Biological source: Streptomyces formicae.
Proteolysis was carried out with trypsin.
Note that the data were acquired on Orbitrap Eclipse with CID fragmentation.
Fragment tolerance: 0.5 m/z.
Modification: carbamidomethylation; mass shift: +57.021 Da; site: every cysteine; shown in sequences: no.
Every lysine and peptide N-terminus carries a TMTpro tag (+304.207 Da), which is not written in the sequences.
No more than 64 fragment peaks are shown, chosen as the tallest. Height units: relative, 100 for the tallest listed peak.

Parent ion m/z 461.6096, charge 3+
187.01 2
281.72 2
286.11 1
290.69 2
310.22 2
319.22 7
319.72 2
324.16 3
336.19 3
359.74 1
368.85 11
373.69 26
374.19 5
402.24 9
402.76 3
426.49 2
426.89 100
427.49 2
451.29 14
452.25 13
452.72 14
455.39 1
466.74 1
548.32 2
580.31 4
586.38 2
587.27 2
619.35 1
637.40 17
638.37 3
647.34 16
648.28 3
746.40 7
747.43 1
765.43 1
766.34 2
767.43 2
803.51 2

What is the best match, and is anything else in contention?
DQVVGEK (0.99)

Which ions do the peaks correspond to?
290.69 -> y(2)++, 319.22 -> y(3)++, 324.16 -> b(3)++, 368.85 -> y(4)++, 373.69 -> b(4)++, 402.24 -> b(5)++, 451.29 -> y(1), 580.31 -> y(2), 637.40 -> y(3), 638.37 -> y(3) 13C, 647.34 -> b(3), 648.28 -> b(3) 13C, 746.40 -> b(4), 747.43 -> b(4) 13C

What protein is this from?
Peptidase S8/S53 domain-containing protein (KY5_5080, A0A291QEW0), residues 250 to 256.